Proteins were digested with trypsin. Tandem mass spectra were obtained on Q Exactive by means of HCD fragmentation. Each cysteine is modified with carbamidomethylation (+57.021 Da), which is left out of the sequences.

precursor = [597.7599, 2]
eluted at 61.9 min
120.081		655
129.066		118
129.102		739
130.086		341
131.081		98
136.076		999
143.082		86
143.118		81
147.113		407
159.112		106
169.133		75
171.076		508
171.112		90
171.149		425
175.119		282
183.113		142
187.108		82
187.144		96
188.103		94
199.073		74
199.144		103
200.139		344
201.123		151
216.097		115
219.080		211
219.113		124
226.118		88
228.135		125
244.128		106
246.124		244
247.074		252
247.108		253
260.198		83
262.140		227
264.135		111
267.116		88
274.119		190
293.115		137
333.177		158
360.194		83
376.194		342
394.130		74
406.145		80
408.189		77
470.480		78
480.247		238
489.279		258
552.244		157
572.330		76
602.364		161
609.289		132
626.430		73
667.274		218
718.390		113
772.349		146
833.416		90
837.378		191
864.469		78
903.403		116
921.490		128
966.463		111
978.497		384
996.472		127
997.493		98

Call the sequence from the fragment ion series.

Given a precursor m/z of 597.7599 and a charge of 2+, the neutral mass equals 1193.505 Da.

y-ion ladder, read starting at the C-terminus, from H2O plus a proton (19.018):
y1 147.113: +128.095 = K
y2 262.140: +115.027 = D
y3 333.177: +71.037 = A
y4 480.247: +147.070 = F
y5 609.289: +129.042 = E
y6 772.349: +163.060 = Y
From the last y ion to the intact peptide (MH+): 422.16 = a gap (residues unknown)

So far the sequence reads (422.16 Da)YEFADK, with masses in place of the unread parts.

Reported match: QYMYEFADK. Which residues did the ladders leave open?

422.16 = QYM (calculated 422.162)
Total: 1193.506 Da calculated, 1193.505 Da from the precursor.

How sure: very high, 99%
Matched peaks:
immonium F: 120.081
y1-18: 129.102
y1-17: 130.086
immonium Y: 136.076
y1: 147.113
y2-18: 244.128
y2: 262.140
a2: 264.135
b2-18: 274.119
y3: 333.177
b3-17: 406.145
y4: 480.247
y5: 609.289
y6: 772.349